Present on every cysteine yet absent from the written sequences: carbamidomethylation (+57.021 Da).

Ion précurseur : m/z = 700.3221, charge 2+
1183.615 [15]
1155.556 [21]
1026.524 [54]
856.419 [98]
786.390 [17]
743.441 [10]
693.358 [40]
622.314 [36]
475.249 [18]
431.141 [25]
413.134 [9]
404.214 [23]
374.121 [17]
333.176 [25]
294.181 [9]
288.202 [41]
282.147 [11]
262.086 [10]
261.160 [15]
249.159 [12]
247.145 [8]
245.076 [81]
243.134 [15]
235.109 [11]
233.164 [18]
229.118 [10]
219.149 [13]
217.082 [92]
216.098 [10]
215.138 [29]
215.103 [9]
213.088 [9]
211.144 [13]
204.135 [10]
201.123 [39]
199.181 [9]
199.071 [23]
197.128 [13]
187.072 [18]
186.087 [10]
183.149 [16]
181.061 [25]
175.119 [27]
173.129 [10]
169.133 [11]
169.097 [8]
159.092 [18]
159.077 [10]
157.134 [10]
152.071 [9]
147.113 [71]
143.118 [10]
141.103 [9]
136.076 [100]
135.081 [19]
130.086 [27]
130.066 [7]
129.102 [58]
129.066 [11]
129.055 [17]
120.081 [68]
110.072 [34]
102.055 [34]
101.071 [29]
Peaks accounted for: 147.11 [y1], 333.18 [y3], 404.21 [y4], 475.25 [y5], 622.31 [y6], 693.36 [y7], 856.42 [y8], 1026.52 [y10], 1155.56 [y11], 245.08 [b2], 374.12 [b3], 431.14 [b4], 129.10 [y1-H2O], 130.09 [y1-NH3], 413.13 [b4-H2O], 217.08 [a2], 101.07 [internal-AG-CO], 129.07 [internal-AG], 159.08 [internal-EG-CO], 187.07 [internal-EG], 235.11 [internal-YA], 102.06 [imm. E], 120.08 [imm. F], 136.08 [imm. Y]
Possible peptides:
1. DEEGLYAFAAGEK [confident]
Mods: none; Elemental formula: C62H90N14O23; Monoisotopic mass: 1398.6303 Da; Error: -0.5 ppm; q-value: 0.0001; Source protein: Titin isoform X1 (ttn.2, A0AC58GHF7); Residues: 2307-2319; Neutral mass: 1398.630 Da

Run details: The material is from Danio rerio. Proteins were cut into peptides with trypsin. The data come from Q Exactive. The software merged each recognised isotope cluster into one peak at charge 1.